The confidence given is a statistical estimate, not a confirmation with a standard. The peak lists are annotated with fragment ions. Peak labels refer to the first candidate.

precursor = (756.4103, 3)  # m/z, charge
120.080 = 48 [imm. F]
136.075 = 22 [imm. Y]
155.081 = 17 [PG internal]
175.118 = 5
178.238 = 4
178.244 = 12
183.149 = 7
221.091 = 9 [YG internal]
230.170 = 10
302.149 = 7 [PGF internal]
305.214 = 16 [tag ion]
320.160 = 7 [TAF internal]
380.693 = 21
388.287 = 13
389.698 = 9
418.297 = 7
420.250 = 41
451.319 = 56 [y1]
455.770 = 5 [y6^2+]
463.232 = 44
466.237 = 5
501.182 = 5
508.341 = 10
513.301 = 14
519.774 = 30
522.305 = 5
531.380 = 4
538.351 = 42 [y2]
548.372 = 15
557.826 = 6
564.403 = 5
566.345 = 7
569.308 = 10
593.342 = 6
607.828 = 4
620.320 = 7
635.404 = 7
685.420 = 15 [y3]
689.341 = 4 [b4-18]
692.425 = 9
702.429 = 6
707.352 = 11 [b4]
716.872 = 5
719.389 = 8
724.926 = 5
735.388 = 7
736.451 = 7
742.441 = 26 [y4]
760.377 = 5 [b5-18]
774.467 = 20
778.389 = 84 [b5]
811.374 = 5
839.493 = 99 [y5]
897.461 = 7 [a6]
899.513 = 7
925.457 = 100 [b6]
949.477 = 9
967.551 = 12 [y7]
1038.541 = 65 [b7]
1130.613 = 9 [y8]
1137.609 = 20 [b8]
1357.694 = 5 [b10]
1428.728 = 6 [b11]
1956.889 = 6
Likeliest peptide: [TMTpro]-DEGTAFLVYGAPGFSK[TMTpro] (99%)
PTMs: a TMTpro tag on the N-terminus and a TMTpro tag on K16
Chemical formula: C93[13C]14H161N19[15N]4O30
Intensity explained: 63%
Protein: Cholinesterase (BCHE, P06276)
Location: 352-367
Measured neutral mass: 2266.209 Da
Stretches of unproven order: D1-T4

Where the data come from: Organism(s): Homo sapiens. Conditions of this sample: strain: GSC456; material: glioblastoma stem cells; health: glioblastoma; fraction: 04. Proteolytic enzyme: trypsin. The fragmentation method was HCD, and the measurements were made on Orbitrap Fusion Lumos.